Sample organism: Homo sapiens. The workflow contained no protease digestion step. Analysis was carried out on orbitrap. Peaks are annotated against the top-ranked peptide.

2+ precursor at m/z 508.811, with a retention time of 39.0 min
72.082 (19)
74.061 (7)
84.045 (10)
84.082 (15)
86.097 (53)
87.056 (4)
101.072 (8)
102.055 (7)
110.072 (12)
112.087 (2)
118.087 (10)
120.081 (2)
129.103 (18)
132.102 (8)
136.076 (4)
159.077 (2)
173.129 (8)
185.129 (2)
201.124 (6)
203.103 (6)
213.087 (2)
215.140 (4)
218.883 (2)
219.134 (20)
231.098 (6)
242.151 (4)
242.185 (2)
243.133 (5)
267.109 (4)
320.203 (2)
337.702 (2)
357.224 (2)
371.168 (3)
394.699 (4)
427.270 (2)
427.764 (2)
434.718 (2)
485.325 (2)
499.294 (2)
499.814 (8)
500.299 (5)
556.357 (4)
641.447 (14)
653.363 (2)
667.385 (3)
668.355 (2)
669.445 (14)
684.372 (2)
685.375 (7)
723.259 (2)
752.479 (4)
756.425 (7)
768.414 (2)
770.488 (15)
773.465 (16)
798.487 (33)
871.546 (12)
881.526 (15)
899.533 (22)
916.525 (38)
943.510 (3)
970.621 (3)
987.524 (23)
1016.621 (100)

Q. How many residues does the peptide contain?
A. It contains 9 residues.

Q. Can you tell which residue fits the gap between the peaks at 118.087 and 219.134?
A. gap=101.047; residue=threonine (T); residue mass=101.048

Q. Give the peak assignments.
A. y(1) +V = 118.087, y(2) +T = 219.134, b(2) +SL = 201.124, b(3) +R = 357.224, b(4) +K = 485.325, b(5) +A = 556.357, b(6) +I = 669.445, b(7) +E = 798.487, b(8) +T = 899.533, b(8)-H2O = 881.526, a(2) = 173.129, a(6) = 641.447, a(7) = 770.488, prec-NH3++ = 500.299, immonium V = 72.082, immonium T = 74.061, immonium E-H2O = 84.045, immonium K-NH3 = 84.082, immonium L/I = 86.097, immonium E = 102.055, immonium R-NH3 = 112.087

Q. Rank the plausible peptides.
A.
- SLRKAIETV (0.99)

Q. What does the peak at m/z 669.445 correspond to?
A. The peak at m/z 669.445 is assigned to b(6), which represents the first 6 residues (SLRKAI), charge 1+.

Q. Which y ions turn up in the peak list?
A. y1 and y2.

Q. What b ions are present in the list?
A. b2, b3, b4, b5, b6, b7 and b8.